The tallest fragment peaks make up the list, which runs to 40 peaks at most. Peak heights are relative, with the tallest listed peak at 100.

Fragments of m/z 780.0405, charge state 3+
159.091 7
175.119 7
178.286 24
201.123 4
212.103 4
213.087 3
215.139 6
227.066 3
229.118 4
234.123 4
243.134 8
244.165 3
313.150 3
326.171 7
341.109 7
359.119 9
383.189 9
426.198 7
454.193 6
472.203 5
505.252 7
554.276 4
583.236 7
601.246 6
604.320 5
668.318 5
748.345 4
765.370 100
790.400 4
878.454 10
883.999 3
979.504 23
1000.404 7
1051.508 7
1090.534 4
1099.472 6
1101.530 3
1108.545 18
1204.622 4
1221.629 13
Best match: EDNIEMQGTVLETLPNTMFR
ID confidence: confident
Not ruled out: none found
Mods: none; Precursor error: +0.7 ppm; Explained intensity: 75%; Bond coverage: 11 of 19; From protein: Translation initiation factor IF-1 (infA, P69224); Location: 4-23; Protein's organism: Escherichia coli
Fragment assignments: [(175.119, "y1"), (201.123, "internal TV"), (212.103, "internal PN"), (215.139, "internal TL"), (227.066, "b2-H2O"), (243.134, "internal IE"), (313.150, "internal PNT"), (341.109, "b3-H2O"), (359.119, "b3"), (383.189, "y6^2"), (454.193, "b4-H2O"), (472.203, "b4"), (554.276, "y4"), (583.236, "b5-H2O"), (601.246, "b5"), (668.318, "y5"), (748.345, "y6-NH3"), (765.370, "y6"), (878.454, "y7"), (979.504, "y8"), (1000.404, "b9-H2O"), (1090.534, "y9-H2O"), (1099.472, "b10-H2O"), (1108.545, "y9"), (1221.629, "y10")]

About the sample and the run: Organism of origin: Escherichia coli. Sample conditions: run type: fraction series; strain: K12; material: affinity pull-down eluate from cell lysate; genotype: SPA-tagged nusG; treatment: anti-FLAG pull-down, bait NusG; extract: sulfo-SDA crosslinked tryptic peptides, peptide size exclusion fraction; fraction: SEC fraction 08. Peptides were generated by digestion with trypsin. Instrument for these spectra: Orbitrap Fusion Lumos.